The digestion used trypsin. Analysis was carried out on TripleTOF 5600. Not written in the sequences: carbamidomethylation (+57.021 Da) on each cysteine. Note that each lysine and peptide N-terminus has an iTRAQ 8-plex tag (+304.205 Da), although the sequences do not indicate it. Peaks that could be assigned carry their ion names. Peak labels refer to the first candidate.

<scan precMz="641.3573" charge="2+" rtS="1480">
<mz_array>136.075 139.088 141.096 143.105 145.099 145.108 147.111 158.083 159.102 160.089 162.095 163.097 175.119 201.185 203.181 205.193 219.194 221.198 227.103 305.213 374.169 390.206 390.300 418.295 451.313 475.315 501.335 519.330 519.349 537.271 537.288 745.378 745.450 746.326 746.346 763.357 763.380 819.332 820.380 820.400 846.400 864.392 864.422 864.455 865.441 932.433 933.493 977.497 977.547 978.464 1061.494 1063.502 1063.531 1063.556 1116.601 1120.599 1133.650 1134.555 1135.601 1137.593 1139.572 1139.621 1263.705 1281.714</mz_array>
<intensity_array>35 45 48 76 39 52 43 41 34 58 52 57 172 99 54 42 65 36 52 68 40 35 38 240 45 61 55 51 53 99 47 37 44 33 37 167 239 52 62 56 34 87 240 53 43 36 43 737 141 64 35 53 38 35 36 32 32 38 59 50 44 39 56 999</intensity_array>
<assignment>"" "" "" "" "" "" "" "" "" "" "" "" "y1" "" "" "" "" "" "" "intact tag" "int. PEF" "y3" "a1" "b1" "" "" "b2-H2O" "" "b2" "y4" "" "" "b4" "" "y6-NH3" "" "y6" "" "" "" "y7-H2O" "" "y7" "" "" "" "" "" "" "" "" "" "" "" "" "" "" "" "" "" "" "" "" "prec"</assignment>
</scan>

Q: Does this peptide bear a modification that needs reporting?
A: None.

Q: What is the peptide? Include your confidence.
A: LTPEFSQR
ID confidence: 0.98

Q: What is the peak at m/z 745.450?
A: The peak at m/z 745.450 belongs to b4, i.e. the first 4 residues (LTPE), charge 1+.

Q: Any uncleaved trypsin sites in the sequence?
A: No site was missed.

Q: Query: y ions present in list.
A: y1, y3, y4, y6 and y7.

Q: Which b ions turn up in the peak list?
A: b1, b2 and b4.